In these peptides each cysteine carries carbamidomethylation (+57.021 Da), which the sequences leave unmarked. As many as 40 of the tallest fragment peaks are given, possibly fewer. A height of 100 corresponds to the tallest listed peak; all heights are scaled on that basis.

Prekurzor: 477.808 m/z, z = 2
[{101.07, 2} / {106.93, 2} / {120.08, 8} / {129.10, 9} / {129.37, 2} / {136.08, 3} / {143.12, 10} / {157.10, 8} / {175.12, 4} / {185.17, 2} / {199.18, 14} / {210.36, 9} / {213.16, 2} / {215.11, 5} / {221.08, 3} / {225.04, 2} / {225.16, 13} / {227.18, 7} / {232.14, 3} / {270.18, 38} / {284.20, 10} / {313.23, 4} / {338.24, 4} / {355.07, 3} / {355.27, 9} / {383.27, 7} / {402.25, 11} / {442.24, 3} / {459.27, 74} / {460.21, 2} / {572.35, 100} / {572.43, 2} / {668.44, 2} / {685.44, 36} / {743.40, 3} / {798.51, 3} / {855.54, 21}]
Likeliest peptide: VGLILGGIGR (99%)
Modifications: none
Calculated monoisotopic mass: 953.6022 Da
Share of listed intensity explained: 82%
Bonds covered: 8 of 9
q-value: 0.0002
Measured neutral mass: 953.601 Da
Peak identities:
175.12: y1
232.14: y2
402.25: y4
459.27: y5
572.35: y6
685.44: y7
798.51: y8
855.54: y9
157.10: b2
270.18: b3
383.27: b4
215.11: y2-17
442.24: y5-17
129.10: a2
355.27: a4
199.18: int LI-28
227.18: int LI
284.20: int GLI

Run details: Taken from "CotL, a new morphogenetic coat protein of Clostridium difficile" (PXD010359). The sample analysed here came from Clostridioides difficile 630. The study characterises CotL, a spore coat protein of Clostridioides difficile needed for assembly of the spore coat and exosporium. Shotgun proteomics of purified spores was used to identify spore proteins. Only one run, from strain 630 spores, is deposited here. Conditions of this sample: strain: 630; material: spores; extract: total spore proteins, urea 8 M. Enzymatic digestion was performed using trypsin. Fragmentation was carried out by HCD, with Q Exactive HF as the instrument.